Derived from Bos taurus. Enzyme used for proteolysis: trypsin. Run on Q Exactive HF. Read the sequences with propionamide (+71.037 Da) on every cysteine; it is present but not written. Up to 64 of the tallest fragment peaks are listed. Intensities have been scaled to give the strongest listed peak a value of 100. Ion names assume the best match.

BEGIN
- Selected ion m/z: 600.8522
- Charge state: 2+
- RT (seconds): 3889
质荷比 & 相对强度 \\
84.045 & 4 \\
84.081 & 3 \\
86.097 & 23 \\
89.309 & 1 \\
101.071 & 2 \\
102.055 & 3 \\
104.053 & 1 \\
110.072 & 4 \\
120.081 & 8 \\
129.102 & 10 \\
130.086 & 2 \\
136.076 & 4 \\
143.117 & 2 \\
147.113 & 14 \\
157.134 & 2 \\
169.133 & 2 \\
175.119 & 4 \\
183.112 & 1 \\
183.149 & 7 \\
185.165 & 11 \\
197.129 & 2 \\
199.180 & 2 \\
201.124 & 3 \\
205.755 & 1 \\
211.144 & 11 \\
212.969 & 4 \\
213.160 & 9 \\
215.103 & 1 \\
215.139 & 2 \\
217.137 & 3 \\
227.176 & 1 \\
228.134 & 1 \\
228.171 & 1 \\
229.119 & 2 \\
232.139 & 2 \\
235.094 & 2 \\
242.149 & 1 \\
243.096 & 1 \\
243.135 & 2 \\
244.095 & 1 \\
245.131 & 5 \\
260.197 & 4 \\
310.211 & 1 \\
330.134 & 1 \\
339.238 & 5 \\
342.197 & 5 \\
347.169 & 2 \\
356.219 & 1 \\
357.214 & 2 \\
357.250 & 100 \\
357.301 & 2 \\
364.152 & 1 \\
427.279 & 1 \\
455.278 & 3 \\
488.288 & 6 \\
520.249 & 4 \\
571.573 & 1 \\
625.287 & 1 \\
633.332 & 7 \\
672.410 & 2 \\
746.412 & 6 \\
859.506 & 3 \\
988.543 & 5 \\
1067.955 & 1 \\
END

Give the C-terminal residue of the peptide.
Arginine, written R.

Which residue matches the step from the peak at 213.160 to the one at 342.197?
Subtraction gives 129.037, which matches the residue mass of glutamate (E) (129.043).

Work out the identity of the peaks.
{"84.045": "imm. E-H2O", "86.097": "imm. L/I", "102.055": "imm. E", "175.119": "y1", "185.165": "a2", "213.160": "b2", "342.197": "b3", "356.219": "ELL internal", "455.278": "b4", "520.249": "y5", "633.332": "y6", "746.412": "y7", "859.506": "y8", "988.543": "y9"}

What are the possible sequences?
LVELLLNSGSR
Chance of being right: 99%